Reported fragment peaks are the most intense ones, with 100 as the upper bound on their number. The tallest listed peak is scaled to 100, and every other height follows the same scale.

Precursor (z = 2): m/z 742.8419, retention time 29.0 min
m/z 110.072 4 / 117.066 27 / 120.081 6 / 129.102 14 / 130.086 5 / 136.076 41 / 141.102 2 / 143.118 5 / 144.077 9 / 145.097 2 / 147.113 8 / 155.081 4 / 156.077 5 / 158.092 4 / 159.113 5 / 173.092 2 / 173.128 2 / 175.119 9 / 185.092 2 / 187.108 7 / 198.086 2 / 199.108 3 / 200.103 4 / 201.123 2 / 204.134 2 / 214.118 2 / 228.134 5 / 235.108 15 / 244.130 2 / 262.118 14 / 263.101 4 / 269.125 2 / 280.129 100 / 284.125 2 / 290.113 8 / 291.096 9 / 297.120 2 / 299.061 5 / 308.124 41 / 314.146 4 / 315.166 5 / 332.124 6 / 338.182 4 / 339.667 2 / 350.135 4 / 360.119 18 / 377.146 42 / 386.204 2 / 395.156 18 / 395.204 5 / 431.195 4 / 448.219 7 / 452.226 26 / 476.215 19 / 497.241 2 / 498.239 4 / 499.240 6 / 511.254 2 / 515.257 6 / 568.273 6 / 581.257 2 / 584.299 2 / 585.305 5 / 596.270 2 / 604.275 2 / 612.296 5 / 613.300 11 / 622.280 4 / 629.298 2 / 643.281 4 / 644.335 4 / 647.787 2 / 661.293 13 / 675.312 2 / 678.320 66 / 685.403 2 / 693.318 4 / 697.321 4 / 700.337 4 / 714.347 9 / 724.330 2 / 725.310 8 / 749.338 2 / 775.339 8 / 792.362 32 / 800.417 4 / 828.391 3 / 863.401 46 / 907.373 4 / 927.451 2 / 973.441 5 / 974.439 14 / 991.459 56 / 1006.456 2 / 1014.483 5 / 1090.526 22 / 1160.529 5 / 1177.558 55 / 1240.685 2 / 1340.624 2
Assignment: [Carbamidomethyl]-SYSVQANPEGGRY
Confidence: more likely than not, 80%
Neutral mass: 1483.669 Da
Explained peaks: 117.066 = a1 | 136.076 = imm. Y | 159.113 = int. SV-28 | 187.108 = int. SV | 200.103 = int. QA | 228.134 = int. VQ | 280.129 = a2 | 284.125 = int. PEG | 290.113 = b2-18 | 308.124 = b2 | 314.146 = int. QAN | 315.166 = int. SVQ | 338.182 = y2 | 339.667 = y6^2+ | 377.146 = b3-18 | 386.204 = int. SVQA | 395.156 = b3 | 395.204 = y3 | 452.226 = y4 | 476.215 = b4-18 | 604.275 = b5-18 | 622.280 = b5 | 661.293 = y6-17 | 675.312 = b6-18 | 678.320 = y6 | 693.318 = b6 | 775.339 = y7-17 | 792.362 = y7 | 863.401 = y8 | 973.441 = y9-18 | 974.439 = y9-17 | 991.459 = y9 | 1090.526 = y10 | 1160.529 = y11-17 | 1177.558 = y11 | 1340.624 = y12

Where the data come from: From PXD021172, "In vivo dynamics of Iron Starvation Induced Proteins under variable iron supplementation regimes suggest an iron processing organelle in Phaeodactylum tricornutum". The sample under study is from Phaeodactylum tricornutum. Sample conditions: material: cells. For digestion, trypsin was used. Data were collected on Q Exactive Plus.